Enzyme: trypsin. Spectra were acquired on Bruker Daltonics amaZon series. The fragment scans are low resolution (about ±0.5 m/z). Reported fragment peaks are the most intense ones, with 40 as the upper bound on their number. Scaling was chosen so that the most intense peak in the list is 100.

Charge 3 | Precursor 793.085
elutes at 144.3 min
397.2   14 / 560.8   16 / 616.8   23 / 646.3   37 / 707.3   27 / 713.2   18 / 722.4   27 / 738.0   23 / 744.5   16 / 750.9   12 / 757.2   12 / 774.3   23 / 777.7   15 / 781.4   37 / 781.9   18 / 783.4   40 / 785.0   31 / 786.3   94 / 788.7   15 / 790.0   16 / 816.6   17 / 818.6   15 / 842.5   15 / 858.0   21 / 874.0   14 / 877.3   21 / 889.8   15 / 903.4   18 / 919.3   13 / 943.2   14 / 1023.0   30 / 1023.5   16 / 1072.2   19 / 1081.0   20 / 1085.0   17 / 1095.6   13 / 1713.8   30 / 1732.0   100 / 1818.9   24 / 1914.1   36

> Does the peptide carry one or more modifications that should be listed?
None to report.

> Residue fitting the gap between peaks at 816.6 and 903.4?
The spacing of 86.8 matches serine (S), whose residue mass is 87.0.

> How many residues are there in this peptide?
Number of residues: 22.

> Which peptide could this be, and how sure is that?
FSDNDKAVEILQNSGISILDAK
Match confidence: very strong, 99%
Lower-ranked matches: none in contention

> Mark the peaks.
616.8 [b11++] | 646.3 [y6] | 707.3 [b6] | 738.0 [b13++] | 750.9 [y14++] | 781.4 [b14++] | 816.6 [y8] | 877.3 [b8] | 903.4 [y9] | 1023.0 [b19++] | 1072.2 [y20++] | 1081.0 [b20++] | 1713.8 [b16-H2O] | 1732.0 [b16] | 1818.9 [b17] | 1914.1 [y18]

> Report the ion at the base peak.
m/z 1732.0 is b16: the first 16 residues (FSDNDKAVEILQNSGI), charge 1+.